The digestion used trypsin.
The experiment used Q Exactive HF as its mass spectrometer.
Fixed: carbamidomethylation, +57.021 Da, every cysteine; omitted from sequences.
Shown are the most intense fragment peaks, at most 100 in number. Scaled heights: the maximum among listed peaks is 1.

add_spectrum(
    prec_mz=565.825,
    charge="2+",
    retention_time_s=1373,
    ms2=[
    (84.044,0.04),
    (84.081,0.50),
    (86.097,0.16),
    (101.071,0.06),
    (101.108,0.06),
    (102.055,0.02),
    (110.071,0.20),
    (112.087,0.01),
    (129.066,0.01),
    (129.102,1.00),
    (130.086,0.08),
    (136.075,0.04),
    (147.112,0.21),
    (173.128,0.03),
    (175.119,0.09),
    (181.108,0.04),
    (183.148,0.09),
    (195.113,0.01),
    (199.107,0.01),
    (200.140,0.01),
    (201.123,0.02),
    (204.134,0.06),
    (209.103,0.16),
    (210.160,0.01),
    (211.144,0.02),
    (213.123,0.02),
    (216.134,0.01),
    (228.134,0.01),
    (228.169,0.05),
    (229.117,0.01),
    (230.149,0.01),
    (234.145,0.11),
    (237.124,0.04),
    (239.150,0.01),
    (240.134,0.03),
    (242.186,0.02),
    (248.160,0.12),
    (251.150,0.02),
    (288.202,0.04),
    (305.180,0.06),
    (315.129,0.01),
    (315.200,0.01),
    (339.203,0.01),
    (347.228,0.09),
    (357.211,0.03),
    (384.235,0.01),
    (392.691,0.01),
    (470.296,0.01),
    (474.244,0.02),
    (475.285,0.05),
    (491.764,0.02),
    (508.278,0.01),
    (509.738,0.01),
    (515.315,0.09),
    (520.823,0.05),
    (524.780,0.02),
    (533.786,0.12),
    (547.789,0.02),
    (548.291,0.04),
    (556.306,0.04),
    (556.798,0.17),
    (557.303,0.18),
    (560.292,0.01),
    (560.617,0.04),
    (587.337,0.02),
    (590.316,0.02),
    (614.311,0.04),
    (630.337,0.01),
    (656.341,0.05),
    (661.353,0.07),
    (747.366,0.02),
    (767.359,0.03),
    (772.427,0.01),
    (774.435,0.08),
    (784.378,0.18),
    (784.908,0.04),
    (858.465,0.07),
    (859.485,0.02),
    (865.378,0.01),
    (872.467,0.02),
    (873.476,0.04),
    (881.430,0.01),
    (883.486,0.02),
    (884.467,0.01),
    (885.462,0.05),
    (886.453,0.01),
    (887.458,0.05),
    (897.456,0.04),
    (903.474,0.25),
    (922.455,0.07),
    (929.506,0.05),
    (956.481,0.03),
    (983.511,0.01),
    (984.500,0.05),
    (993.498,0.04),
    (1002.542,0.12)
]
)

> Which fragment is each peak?
y1 +K	147.112
y2 +T	248.160
y3 +V	347.228
y4 +Q	475.285
y5 +D	590.316
y6 +A	661.353
y7 +L	774.435
y8 +E	903.474
y9 +V	1002.542
b2 +KV	228.169
b3 +E	357.211
b4 +L	470.296
b8	883.486
y1-18	129.102
y1-17	130.086
y2-18	230.149
y8-18	885.462
y8-17	886.453
b2-18	210.160
b2-17	211.144
b3-18	339.203
a1	101.108
p-17^2	557.303
int(ADQ)	315.129
immonium E-18	84.044
immonium K-17	84.081
immonium L/I	86.097
immonium Q	101.071
immonium E	102.055

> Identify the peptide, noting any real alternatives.
KVELADQVTK - 99%

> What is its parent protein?
Nesprin-1 (A0A7M7IQN9), residues 11142 to 11151; the same sequence is also encoded elsewhere (other genes: 8).